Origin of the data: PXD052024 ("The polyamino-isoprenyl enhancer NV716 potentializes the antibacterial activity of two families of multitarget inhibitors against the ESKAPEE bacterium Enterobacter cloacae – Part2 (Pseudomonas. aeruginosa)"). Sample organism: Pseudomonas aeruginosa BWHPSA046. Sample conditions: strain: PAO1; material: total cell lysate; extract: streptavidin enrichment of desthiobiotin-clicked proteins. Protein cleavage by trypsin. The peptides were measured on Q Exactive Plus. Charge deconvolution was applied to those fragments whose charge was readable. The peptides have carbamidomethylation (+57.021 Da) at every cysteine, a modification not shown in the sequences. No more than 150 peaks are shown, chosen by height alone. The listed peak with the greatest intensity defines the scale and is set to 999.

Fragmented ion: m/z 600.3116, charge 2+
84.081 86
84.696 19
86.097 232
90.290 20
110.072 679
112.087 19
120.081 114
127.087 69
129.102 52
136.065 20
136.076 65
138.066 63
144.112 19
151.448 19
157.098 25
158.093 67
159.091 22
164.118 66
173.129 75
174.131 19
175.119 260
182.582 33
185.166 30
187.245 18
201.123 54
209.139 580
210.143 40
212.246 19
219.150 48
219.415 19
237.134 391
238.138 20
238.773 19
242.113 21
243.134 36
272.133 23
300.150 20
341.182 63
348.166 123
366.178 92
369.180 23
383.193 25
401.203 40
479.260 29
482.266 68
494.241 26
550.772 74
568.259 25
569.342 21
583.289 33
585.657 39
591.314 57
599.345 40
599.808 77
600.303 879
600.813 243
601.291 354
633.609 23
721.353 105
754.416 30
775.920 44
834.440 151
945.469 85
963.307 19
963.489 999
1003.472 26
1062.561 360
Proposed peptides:
1. HVEIQVFGDR - 99%
Mods: none; Formula: C53H82N16O16; Precursor mass error: -0.7 ppm; Measured neutral mass: 1198.609 Da; Order not fixed by the main ion series: Q5-V6, F7-D9
Assignments: 86.097 [L/I immonium], 110.072 [H immonium], 112.087 [R-NH3 immonium], 120.081 [F immonium], 158.093 [y1-NH3], 175.119 [y1], 209.139 [a2], 210.143 [a2+i], 237.134 [b2], 238.138 [b2+i], 243.134 [int. EI], 272.133 [y2-H2O], 348.166 [b3-H2O], 366.178 [b3], 479.260 [b4], 494.241 [y4], 591.314 [p-H2O(2+)], 721.353 [y6], 834.440 [y7], 945.469 [y8-H2O], 963.489 [y8], 1062.561 [y9]